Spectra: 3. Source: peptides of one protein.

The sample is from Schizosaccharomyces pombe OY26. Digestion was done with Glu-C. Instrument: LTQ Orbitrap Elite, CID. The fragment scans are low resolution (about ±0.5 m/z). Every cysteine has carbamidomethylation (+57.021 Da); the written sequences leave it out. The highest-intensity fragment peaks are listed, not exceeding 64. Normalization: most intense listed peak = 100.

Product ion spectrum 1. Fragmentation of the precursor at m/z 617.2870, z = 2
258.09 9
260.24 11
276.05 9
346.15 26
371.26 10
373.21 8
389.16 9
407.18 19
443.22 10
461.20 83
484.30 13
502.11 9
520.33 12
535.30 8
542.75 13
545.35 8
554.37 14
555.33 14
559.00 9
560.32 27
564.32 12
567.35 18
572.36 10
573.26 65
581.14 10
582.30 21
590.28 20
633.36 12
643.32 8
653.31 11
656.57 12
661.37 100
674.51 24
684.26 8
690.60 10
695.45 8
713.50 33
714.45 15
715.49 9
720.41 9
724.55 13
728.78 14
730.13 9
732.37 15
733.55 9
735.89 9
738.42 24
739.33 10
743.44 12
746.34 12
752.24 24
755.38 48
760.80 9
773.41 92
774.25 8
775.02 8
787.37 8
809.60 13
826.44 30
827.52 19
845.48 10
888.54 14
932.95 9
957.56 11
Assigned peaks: 346.15 (y3 +PTE) | 461.20 (y4 +D) | 560.32 (y5 +V) | 661.37 (y6 +T) | 732.37 (y7 +A) | 845.48 (y8 +L) | 389.16 (b3 +ECV) | 502.11 (b4 +L) | 573.26 (b5 +A) | 773.41 (b7 +TV) | 443.22 (y4-H2O) | 643.32 (y6-H2O) | 371.26 (b3-H2O) | 484.30 (b4-H2O) | 555.33 (b5-H2O) | 755.38 (b7-H2O) | 733.55 (y7 M+1) | 774.25 (b7 M+1)
Best candidate: ECVLATVDPTE (confidence 99%)

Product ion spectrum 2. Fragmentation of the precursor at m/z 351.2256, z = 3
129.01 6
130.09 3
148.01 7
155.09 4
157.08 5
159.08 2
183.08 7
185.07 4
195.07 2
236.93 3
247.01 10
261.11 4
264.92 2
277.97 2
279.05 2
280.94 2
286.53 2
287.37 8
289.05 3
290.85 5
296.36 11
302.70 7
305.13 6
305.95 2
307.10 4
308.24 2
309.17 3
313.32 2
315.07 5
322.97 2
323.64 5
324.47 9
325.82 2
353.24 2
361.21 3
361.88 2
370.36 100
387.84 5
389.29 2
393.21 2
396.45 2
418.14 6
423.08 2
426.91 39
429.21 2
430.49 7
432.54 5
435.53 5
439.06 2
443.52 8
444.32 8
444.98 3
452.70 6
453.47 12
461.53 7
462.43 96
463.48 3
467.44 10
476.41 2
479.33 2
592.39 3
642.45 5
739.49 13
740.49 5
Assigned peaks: 148.01 (y1 +E) | 261.11 (y2 +I) | 389.29 (y3 +K) | 642.45 (y5 +PR) | 739.49 (y6 +P) | 370.36 (y6²⁺) | 426.91 (y7²⁺ +L) | 462.43 (y8²⁺ +A) | 296.36 (b3-NH3 or b8-H2O³⁺) | 740.49 (y6 M+1)
Best candidate: KALPPRKIE (confidence 99%)

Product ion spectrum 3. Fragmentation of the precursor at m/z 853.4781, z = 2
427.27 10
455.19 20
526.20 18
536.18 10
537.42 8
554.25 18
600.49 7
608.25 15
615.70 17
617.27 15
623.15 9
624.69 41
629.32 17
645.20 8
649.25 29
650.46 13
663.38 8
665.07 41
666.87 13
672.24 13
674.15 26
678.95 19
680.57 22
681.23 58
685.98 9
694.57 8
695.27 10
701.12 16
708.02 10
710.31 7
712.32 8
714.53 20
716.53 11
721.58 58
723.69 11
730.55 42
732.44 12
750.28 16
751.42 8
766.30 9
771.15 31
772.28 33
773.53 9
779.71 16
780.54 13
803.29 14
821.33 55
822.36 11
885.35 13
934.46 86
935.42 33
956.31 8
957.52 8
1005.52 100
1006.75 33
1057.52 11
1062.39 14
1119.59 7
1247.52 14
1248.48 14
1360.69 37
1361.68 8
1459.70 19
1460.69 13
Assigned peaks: 772.28 (y8) | 885.35 (y9 +L) | 956.31 (y10 +A) | 1057.52 (y11 +T) | 536.18 (b5) | 649.25 (b6 +L) | 750.28 (b7 +T) | 821.33 (b8 +A) | 934.46 (b9 +L) | 1005.52 (b10 +A) | 1062.39 (b11 +G) | 1119.59 (b12 +G) | 1247.52 (b13 +Q) | 624.69 (b13²⁺) | 1360.69 (b14 +I) | 681.23 (b14²⁺) | 1459.70 (b15 +V) | 730.55 (b15²⁺) | 803.29 (b8-H2O) | 751.42 (b7 M+1) | 822.36 (b8 M+1) | 935.42 (b9 M+1) | 1361.68 (b14 M+1) | 1460.69 (b15 M+1)
Best candidate: AHVDLLTALAGGQIVVE (confidence 99%)

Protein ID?
Mitochondrial protein import protein mas5 (mas5, O74752).

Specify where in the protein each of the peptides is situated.
AHVDLLTALAGGQIVVE (264-280), KALPPRKIE (345-353), ECVLATVDPTE (363-373).

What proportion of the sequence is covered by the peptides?
The peptides cover 37 of the 407 residues, i.e. 9%.